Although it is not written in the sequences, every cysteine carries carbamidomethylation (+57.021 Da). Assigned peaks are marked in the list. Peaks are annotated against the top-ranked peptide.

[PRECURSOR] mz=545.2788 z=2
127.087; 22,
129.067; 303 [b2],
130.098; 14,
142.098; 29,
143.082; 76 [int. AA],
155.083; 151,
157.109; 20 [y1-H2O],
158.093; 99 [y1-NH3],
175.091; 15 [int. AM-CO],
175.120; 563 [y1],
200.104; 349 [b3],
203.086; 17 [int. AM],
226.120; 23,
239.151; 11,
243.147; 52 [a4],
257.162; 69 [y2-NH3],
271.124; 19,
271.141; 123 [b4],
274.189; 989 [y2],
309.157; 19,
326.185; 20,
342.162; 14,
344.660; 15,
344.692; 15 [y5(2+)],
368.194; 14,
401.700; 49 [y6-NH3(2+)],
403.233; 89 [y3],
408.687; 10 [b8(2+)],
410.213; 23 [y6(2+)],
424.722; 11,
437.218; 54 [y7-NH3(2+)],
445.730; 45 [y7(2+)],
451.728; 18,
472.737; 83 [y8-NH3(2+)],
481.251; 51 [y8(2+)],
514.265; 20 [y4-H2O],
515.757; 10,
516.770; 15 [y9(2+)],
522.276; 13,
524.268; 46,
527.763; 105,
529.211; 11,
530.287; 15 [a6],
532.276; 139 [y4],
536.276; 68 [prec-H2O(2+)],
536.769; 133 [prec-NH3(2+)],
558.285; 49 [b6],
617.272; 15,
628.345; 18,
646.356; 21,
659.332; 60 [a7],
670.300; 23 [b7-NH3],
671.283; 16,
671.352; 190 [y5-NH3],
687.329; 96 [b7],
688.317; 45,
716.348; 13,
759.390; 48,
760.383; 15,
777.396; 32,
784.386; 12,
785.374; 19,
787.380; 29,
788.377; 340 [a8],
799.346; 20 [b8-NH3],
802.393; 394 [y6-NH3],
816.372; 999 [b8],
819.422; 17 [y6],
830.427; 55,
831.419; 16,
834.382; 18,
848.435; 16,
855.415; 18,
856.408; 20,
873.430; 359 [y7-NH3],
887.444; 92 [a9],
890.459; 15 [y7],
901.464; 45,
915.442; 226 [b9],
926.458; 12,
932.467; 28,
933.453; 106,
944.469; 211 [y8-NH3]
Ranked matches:
1. GAAAMREEVR: 99%
Formula: C43H76N16O15S | Precursor mass error: +3.1 ppm | Share of listed intensity explained: 85% | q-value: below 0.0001 | Precursor neutral mass: 1088.543 Da

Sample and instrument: The protease here was trypsin. The spectra come from Orbitrap Exploris 480, and fragmentation was by HCD.